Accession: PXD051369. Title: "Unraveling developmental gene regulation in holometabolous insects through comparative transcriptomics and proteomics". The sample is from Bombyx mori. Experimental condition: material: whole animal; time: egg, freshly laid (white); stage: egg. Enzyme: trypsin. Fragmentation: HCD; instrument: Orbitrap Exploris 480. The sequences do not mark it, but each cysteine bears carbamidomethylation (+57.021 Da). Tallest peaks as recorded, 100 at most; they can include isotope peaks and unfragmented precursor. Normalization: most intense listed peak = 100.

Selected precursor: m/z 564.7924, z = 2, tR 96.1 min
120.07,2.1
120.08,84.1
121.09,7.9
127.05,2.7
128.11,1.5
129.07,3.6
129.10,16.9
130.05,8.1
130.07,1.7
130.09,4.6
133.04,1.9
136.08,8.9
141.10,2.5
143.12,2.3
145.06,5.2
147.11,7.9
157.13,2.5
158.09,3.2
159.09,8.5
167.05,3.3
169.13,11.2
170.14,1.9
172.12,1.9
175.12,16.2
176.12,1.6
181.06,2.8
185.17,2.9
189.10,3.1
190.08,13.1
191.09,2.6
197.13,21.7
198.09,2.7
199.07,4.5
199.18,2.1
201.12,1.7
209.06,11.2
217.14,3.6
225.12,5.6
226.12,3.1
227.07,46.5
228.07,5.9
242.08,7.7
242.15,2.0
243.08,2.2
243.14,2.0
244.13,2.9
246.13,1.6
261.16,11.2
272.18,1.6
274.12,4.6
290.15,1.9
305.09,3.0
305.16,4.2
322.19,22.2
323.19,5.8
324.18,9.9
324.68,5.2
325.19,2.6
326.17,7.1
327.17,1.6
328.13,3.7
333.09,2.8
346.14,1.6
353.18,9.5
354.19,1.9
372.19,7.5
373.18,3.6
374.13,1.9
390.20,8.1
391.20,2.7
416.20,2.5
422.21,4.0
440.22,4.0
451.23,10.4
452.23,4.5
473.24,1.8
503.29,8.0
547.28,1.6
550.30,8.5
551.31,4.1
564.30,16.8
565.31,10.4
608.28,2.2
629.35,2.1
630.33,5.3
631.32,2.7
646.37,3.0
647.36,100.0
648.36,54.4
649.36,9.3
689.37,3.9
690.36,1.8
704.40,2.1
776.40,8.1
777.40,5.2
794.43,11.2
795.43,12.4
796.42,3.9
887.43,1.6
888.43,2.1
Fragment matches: 147.11 -> y1 +K; 261.16 -> y2 +N; 390.20 -> y3 +E; 503.29 -> y4 +I; 689.37 -> y5 +W; 776.40 -> y6 +S; 225.12 -> b2 +(pyro)-QI; 353.18 -> b3 +Q; 440.22 -> b4 +S; 129.10 -> y1-H2O; 130.09 -> y1-NH3; 244.13 -> y2-NH3; 372.19 -> y3-H2O; 887.43 -> y7-NH3; 422.21 -> b4-H2O; 608.28 -> b5-H2O; 197.13 -> a2; 325.19 -> a3; 159.09 -> imm(W); 354.19 -> b3 isotope; 690.36 -> y5 isotope
Hits:
#1 (pyro)-QIQSWIENK	very strong
Modifications: cyclisation to pyroglutamate on the N-terminus; Formula: C51H77N13O16; Calculated monoisotopic mass: 1127.5611 Da; Matched intensity: 18%; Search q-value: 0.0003; Precursor neutral mass: 1127.570 Da; Stretches of unproven order: Q1-I2